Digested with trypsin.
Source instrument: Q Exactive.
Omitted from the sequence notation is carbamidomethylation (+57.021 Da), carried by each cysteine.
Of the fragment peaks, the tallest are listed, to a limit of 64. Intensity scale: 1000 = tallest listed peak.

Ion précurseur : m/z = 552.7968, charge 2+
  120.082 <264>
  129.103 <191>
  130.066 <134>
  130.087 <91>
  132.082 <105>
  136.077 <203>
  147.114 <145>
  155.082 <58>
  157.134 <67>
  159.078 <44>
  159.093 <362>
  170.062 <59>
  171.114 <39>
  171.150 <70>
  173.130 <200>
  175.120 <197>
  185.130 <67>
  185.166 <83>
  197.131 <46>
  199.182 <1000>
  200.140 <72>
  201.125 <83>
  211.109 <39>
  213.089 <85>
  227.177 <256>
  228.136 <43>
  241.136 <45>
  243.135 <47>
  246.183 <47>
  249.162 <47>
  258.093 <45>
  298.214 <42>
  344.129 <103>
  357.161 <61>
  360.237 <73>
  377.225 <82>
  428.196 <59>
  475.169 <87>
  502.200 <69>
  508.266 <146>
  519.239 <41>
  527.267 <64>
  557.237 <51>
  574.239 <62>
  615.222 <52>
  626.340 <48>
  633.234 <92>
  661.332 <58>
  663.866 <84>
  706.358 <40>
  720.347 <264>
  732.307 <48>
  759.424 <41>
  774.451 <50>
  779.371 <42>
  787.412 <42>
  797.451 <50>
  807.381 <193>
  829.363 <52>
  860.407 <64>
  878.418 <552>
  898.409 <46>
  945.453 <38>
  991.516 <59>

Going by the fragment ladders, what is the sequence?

The uncharged mass of the precursor at m/z 552.7968 (2+) is 1103.579 Da.

Stepping through the y ions from the C-terminus, beginning from water plus a proton (19.018):
y1 147.114: +128.096 = K
y2 246.183: +99.069 = V
y3 377.225: +131.042 = M
y4 508.266: +131.041 = M
y6 720.347: +212.081 = a gap (could be D + P, in either order)
y7 807.381: +87.034 = S
y8 878.418: +71.037 = A
Spacing between the final y ion and MH+: 226.17 = a gap consistent with L/I + L/I

b ladder (N-terminus first), start = proton (1.007):
b2 227.177: +226.170 = a gap consistent with L/I + L/I
b3 298.214: +71.037 = A

These singly charged ions give only part of the sequence: <226.170>AS<212.081>MMVK.

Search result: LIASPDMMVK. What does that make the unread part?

Gap 226.170 -> LI (226.168)
Gap 212.081 -> PD (212.080)
The whole peptide comes to 1103.572 Da, against 1103.579 measured.

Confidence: secure, 99%
Fragment annotation:
147.114,y1
246.183,y2
377.225,y3
508.266,y4
720.347,y6
807.381,y7
878.418,y8
227.177,b2
298.214,b3
129.103,y1-H2O
130.087,y1-NH3
860.407,y8-H2O
199.182,a2
157.134,IA-CO internal
159.078,AS internal
185.130,IA internal
213.089,PD internal
344.129,PDM internal
475.169,PDMM internal
574.239,PDMMV internal